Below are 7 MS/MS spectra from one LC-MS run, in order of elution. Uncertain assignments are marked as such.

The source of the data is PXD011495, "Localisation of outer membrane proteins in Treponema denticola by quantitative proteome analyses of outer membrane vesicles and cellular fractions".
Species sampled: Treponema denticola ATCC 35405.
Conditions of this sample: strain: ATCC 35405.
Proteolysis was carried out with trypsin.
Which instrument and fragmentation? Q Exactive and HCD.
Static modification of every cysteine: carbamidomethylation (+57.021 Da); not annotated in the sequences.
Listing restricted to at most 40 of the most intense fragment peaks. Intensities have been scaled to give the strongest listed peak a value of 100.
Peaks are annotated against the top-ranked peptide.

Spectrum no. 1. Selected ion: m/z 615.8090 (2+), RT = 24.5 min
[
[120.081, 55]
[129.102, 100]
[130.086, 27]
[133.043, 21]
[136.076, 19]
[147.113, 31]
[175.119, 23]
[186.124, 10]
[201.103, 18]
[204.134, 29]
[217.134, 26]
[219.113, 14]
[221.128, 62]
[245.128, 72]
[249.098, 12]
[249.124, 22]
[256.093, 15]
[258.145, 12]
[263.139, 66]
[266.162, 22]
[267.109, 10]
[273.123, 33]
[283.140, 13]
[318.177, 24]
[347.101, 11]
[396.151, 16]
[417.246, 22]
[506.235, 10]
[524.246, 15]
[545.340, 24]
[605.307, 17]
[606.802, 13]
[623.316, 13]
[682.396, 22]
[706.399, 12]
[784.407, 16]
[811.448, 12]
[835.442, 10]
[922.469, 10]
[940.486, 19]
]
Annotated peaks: nothing assigned
Possible sequences: not identified

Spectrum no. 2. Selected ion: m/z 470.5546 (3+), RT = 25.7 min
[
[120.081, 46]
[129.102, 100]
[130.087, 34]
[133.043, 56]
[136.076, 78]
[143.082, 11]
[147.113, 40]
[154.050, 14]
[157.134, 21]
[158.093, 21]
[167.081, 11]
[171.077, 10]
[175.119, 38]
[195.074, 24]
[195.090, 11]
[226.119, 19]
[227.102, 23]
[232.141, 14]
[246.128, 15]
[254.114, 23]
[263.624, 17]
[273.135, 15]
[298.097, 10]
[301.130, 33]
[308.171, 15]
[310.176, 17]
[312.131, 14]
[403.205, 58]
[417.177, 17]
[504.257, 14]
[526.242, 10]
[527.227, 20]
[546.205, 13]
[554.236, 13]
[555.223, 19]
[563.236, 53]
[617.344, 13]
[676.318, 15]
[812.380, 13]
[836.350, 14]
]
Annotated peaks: y_1-H2O at 129.102 | y_1-NH3 at 130.087 | imm. Y at 136.076 | y_1 at 147.113 | b_2-CH4SO at 171.077 | y_2 at 310.176 | y_4 at 504.257 | y_5 at 617.344
Possible sequences:
- SM(ox)GNTNTALGHYK 80%
- other 20%

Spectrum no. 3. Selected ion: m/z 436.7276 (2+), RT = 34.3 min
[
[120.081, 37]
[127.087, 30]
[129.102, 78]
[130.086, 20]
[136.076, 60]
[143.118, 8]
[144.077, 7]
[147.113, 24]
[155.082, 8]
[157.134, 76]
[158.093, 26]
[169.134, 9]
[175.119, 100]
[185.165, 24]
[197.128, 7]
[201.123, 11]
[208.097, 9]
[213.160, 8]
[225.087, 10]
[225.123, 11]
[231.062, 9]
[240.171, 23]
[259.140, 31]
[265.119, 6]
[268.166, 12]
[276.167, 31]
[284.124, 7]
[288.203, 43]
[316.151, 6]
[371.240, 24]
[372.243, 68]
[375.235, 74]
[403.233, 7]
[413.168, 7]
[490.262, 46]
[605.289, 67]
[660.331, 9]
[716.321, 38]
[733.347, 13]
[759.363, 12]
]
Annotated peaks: nothing assigned
Possible sequences: not identified

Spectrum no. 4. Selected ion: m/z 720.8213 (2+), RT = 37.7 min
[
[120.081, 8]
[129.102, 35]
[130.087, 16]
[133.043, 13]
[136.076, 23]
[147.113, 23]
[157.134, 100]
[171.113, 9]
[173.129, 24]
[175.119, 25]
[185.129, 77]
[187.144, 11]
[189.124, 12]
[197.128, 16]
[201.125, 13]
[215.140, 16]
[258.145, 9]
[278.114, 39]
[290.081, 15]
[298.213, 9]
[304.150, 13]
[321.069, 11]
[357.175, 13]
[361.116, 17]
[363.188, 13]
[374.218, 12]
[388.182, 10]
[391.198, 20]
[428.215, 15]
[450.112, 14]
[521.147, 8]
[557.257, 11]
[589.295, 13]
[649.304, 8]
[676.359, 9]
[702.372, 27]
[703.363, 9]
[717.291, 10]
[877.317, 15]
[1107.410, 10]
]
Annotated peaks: nothing assigned
Possible sequences: unassigned

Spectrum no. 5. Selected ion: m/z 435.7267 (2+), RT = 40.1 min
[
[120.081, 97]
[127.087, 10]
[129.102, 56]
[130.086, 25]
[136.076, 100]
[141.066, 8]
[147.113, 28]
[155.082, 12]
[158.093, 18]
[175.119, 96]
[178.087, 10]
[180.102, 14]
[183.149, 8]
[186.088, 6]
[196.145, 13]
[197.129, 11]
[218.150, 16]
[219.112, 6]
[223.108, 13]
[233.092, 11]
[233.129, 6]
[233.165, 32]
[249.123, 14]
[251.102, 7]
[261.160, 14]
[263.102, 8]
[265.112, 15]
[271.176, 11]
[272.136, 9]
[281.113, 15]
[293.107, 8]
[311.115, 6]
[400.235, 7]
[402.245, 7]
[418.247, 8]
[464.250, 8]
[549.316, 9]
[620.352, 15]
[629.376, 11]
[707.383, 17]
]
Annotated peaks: imm. F at 120.081 | imm. Y at 136.076 | y_1-NH3 at 158.093 | y_1 at 175.119 | int. AF at 219.112 | a_2 at 223.108 | b_2-H2O at 233.092 | int. FI-CO at 233.165 | b_2 at 251.102 | int. FI at 261.160 | y_2-NH3 at 272.136 | y_3 at 402.245 | y_4 at 549.316 | y_5 at 620.352 | y_6 at 707.383
Possible sequences:
- YSAFINR 90%
Modified residues: none
Formula: C40H59N11O11
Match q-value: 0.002

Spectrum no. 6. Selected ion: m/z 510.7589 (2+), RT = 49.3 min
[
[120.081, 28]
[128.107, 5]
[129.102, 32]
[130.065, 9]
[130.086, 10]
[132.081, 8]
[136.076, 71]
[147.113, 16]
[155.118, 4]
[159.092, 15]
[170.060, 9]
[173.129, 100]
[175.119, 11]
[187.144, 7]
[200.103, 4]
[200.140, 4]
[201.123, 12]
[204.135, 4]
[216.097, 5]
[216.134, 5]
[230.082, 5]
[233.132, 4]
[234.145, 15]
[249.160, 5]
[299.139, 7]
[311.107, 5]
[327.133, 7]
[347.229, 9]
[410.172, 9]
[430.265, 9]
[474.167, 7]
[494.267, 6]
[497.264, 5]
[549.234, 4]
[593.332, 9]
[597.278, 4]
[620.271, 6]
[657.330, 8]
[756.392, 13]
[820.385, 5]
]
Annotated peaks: y_1-H2O at 129.102 | y_1-NH3 at 130.086 | imm. Y at 136.076 | y_1 at 147.113 | a_2 at 173.129 | b_2 at 201.123 | y_2-H2O at 216.134 | y_2 at 234.145 | int. YY-CO at 299.139 | int. YM(ox) at 311.107 | int. YY at 327.133 | y_3 at 347.229 | y_4-CH4SO at 430.265 | int. YYM(ox) at 474.167 | y_4 at 494.267 | y_5-CH4SO at 593.332 | y_5 at 657.330 | y_6-CH4SO at 756.392 | y_6 at 820.385
Possible sequences:
- SLYYM(ox)LSK 95%
Modified residues: oxidation on M5
Formula: C47H73N9O14S
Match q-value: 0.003

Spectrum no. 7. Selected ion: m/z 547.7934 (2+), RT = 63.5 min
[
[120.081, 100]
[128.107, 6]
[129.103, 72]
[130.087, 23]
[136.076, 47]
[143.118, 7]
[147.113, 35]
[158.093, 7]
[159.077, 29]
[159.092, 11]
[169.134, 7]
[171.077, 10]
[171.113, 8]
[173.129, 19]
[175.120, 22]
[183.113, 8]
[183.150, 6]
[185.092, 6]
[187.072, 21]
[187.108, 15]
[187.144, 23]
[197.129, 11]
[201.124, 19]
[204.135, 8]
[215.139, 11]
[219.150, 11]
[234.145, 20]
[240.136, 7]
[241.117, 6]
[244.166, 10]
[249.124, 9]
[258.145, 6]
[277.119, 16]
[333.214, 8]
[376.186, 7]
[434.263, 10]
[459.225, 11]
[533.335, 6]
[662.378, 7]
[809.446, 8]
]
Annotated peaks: imm. F at 120.081 | y_1-H2O at 129.103 | y_1-NH3 at 130.087 | int. AV-CO at 143.118 | y_1 at 147.113 | a_2 at 159.077 | int. AV at 171.113 | int. VT-CO at 173.129 | int. VT-H2O at 183.113 | b_2 at 187.072 | int. VS at 187.108 | int. VT at 201.124 | y_2 at 234.145 | int. FE-CO at 249.124 | a_3 at 258.145 | int. FE at 277.119 | y_3 at 333.214 | int. VFE at 376.186 | y_4 at 434.263 | y_5 at 533.335 | y_6 at 662.378 | y_7 at 809.446
Possible sequences:
- DAVFEVTVSK 99%
Modified residues: none
Formula: C49H79N11O17
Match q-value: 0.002